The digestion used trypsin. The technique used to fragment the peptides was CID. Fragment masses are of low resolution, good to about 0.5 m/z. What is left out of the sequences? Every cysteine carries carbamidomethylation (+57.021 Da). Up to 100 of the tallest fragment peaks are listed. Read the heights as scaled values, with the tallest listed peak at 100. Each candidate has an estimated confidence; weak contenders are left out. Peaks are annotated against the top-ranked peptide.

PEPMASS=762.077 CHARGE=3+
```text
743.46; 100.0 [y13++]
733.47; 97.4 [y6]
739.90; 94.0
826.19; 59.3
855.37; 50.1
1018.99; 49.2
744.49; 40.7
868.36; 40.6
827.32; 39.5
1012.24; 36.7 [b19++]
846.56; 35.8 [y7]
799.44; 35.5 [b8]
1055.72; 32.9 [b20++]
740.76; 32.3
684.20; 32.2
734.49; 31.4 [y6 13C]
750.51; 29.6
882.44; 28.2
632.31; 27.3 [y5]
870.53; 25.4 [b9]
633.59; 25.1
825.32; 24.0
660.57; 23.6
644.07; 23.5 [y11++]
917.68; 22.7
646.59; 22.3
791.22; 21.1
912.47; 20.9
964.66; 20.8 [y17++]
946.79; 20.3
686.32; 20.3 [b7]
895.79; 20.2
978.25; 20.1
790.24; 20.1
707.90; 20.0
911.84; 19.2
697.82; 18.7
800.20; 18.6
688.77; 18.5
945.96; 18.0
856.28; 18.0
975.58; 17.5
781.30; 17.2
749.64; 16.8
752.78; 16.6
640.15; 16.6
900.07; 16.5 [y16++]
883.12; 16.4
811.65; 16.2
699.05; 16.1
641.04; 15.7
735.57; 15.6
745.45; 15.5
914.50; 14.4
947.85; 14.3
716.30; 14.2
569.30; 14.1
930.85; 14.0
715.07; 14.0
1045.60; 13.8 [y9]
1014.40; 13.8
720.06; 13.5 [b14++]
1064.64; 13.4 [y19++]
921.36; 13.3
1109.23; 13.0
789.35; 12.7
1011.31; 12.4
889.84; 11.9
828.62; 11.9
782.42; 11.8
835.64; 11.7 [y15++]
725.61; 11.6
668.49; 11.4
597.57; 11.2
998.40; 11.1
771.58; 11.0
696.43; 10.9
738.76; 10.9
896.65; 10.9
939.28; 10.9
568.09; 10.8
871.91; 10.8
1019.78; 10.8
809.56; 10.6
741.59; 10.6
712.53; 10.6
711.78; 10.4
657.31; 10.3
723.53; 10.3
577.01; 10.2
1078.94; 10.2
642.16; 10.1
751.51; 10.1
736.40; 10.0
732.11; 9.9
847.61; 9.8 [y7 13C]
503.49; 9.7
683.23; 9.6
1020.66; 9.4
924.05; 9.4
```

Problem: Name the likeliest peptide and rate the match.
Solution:
#1 GVTVEEAIAQLQQAITEQLSR (0.99)

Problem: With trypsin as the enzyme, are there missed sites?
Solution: No.

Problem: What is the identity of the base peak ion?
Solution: The identity of the m/z 743.46 peak is y13++: the last 13 residues (AQLQQAITEQLSR), charge 2+.

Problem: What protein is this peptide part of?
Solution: Cyclic-di-AMP phosphodiesterase (NWMN_0013, A0A0H3K601), residues 631 to 651.

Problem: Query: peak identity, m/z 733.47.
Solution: The peak at m/z 733.47 is y6: the last 6 residues (TEQLSR), charge 1+.